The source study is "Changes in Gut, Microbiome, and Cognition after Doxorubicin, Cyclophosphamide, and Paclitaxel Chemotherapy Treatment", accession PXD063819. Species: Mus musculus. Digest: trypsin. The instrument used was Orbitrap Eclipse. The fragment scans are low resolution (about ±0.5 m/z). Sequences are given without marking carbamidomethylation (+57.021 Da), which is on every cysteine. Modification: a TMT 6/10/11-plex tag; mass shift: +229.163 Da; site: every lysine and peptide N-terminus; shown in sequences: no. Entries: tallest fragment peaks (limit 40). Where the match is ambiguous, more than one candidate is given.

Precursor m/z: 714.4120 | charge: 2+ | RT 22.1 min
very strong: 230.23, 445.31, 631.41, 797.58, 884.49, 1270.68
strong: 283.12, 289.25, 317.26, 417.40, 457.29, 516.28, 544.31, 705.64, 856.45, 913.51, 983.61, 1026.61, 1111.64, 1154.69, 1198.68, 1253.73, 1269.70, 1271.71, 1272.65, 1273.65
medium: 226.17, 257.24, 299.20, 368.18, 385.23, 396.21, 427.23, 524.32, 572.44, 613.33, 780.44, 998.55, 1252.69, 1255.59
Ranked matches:
  SQVSPQGLQVR, high, 99%
PTMs: only the fixed ones | Formula: C58[13C]4H107N18[15N]O19 | Calculated mass: 1426.8095 Da | Error: -0.0 ppm
Marked peaks: 572.44 -> y5, 797.58 -> y7, 884.49 -> y8, 983.61 -> y9, 1111.64 -> y10, 317.26 -> b1, 445.31 -> b2, 544.31 -> b3, 631.41 -> b4, 856.45 -> b6, 913.51 -> b7, 1026.61 -> b8, 1154.69 -> b9, 1253.73 -> b10, 257.24 -> y2-NH3, 385.23 -> y3-NH3, 780.44 -> y7-NH3, 427.23 -> b2-H2O, 613.33 -> b4-H2O, 289.25 -> a1, 417.40 -> a2, 516.28 -> a3, 705.64 -> precursor-H2O++